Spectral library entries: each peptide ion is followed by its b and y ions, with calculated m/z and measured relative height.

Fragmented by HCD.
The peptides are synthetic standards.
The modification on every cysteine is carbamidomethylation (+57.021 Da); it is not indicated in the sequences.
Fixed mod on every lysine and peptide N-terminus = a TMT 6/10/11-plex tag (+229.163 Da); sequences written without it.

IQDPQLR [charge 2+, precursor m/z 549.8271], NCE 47
175.1190	47	y1
288.2030	6	y2
343.2543	21	b1
416.2616	1	y3
471.3128	19	b2
513.3143	100	y4
586.3398	57	b3
683.3926	2	b4
811.4511	3	b5

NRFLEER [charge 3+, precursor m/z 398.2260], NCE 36
175.1190	100	y1
250.6608	38	b2^2
304.1616	51	y2
324.1950	12	b3^2
344.2131	22	b1
380.7370	15	b4^2
425.2325	4	y6^2
433.2041	55	y3
445.2583	30	b5^2
509.7796	20	b6^2
546.2882	51	y4
693.3566	30	y5
889.5093	1	b5

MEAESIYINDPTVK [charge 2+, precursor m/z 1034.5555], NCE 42
361.2107	50	b1
376.2757	84	y1
475.3441	33	y2
490.2533	86	b2
561.2904	44	b3
576.3918	13	y3
673.4446	100	y4
690.3330	75	b4
777.3651	92	b5
788.4716	3	y5
890.4491	31	b6
902.5145	3	y6
1053.5125	16	b7
1166.5964	2	b8
1395.6664	2	b10

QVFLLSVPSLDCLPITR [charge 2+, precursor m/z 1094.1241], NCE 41
175.1190	18	y1
276.1666	6	y2
358.2288	100	b1
389.2507	1	y3
457.2972	52	b2
486.3035	19	y4
599.3875	5	y5
604.3656	55	b3
717.4497	30	b4
759.4182	38	y6
830.5338	14	b5
874.4451	3	y7
917.5658	10	b6
987.5292	2	y8
1016.6342	1	b7
1171.6140	11	y10
1270.6824	2	y11
1357.7144	4	y12
1470.7985	2	y13

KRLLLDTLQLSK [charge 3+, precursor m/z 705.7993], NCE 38
294.2177	2	b1^2
372.2682	4	b2^2
376.2757	21	y1
463.3078	22	y2
485.3523	3	b4^2
541.8943	5	b5^2
576.3918	16	y3
587.4281	3	b1
599.4078	92	b6^2
649.9316	13	b7^2
704.4504	12	y4
706.4737	100	b8^2
764.9849	2	y11^2
770.5030	15	b9^2
817.5345	4	y5
827.0450	3	b10^2
870.5610	2	b11^2
918.5822	24	y6
1033.6091	2	y7
1197.8083	4	b6
1259.7772	1	y9

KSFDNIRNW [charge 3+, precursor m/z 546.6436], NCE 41
205.0972	4	y1
294.2177	4	b1^2
319.1401	3	y2
337.7337	8	b2^2
411.2679	7	b3^2
468.7814	100	b4^2
475.2412	6	y3
525.8029	87	b5^2
582.3448	23	b6^2
587.4281	2	b1
588.3253	6	y4
702.3682	38	y5
817.3951	6	y6
936.5555	3	b4
964.4636	3	y7
1050.5984	6	b5
1051.4956	13	y8

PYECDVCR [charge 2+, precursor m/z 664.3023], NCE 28
175.1190	33	y1
335.1496	6	y2
434.2180	73	y3
490.2863	12	b2
549.2449	4	y4
619.3289	24	b3
709.2756	16	y5
779.3596	7	b4
838.3182	9	y6
894.3865	100	b5
993.4549	24	b6
1001.3815	10	y7